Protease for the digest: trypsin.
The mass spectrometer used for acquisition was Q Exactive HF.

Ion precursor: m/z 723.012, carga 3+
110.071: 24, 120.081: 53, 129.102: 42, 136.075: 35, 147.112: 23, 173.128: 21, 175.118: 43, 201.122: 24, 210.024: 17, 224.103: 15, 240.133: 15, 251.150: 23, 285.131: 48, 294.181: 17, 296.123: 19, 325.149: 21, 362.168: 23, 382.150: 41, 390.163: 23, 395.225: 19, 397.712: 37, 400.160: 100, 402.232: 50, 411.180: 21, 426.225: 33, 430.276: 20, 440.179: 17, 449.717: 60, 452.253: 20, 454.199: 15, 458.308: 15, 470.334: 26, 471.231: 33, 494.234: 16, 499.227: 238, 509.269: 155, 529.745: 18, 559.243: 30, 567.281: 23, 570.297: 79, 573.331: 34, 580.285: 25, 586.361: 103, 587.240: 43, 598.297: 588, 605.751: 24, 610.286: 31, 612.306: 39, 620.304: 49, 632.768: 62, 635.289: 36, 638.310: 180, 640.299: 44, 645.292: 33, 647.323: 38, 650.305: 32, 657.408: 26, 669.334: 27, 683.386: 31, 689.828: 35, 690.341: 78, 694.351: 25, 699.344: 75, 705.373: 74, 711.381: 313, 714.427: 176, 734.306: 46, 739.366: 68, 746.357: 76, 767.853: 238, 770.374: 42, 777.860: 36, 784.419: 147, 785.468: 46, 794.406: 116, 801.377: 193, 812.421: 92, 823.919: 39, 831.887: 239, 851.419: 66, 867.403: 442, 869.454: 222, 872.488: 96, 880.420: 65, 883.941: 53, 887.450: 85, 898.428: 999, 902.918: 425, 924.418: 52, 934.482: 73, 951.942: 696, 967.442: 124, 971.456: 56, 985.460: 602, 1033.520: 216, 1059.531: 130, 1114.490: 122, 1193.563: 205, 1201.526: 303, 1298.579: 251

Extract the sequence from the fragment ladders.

The precursor appears at m/z 723.012 with charge 3+; its neutral mass is 2166.014 Da.

Here is the y series, read from the C-terminus and starting from water plus a proton (19.018):
y1 147.112: +128.094 = K
y2 294.181: +147.069 = F
y3 395.225: +101.044 = T
y4 452.253: +57.028 = G
y5 509.269: +57.016 = G
y6 638.310: +129.041 = E
y7 801.377: +163.067 = Y
y8 898.428: +97.051 = P
y9 985.460: +87.032 = S
y10 1114.490: +129.030 = E
y11 1201.526: +87.036 = S
y12 1298.579: +97.053 = P
MH+ minus the last y ion: 868.44 = a stretch that the mass alone does not identify

b series (read from the N-terminus; start 1.007, a proton):
b2 285.131: +284.124 = tentatively F + H, order unknown
b3 400.160: +115.029 = D
b4 499.227: +99.067 = V
b5 598.297: +99.070 = V
b6 711.381: +113.084 = L/I
b7 812.421: +101.040 = T
b8 869.454: +57.033 = G

That gives [284.124 Da]DVVLTGPSESPYEGGTFK; these steps do not settle the rest. L stands for leucine or isoleucine, which have the same mass.

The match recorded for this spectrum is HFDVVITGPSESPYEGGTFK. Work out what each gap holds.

284.124 Da is HF, whose residues add up to 284.127.
Peptide mass: 2166.027 Da (calculated).

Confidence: high, 99%
Ions assigned: immonium H (110.07) | immonium F (120.08) | y1-H2O (129.10) | immonium Y (136.08) | y1 (147.11) | b2 (285.13) | y2 (294.18) | internal FDV (362.17) | b3-H2O (382.15) | internal PYE (390.16) | y3 (395.23) | b7-H2O(2+) (397.71) | b3 (400.16) | b8-H2O(2+) (426.23) | y8(2+) (449.72) | y4 (452.25) | a4 (471.23) | b4 (499.23) | y5 (509.27) | a5 (570.30) | b5-H2O (580.29) | b5 (598.30) | y6-H2O (620.30) | y6 (638.31) | a6 (683.39) | b6 (711.38) | b7-H2O (794.41) | y7 (801.38) | b7 (812.42) | b8 (869.45) | y8-H2O (880.42) | y8 (898.43) | y9-H2O (967.44) | y9 (985.46) | y10 (1114.49) | y11 (1201.53) | y12 (1298.58)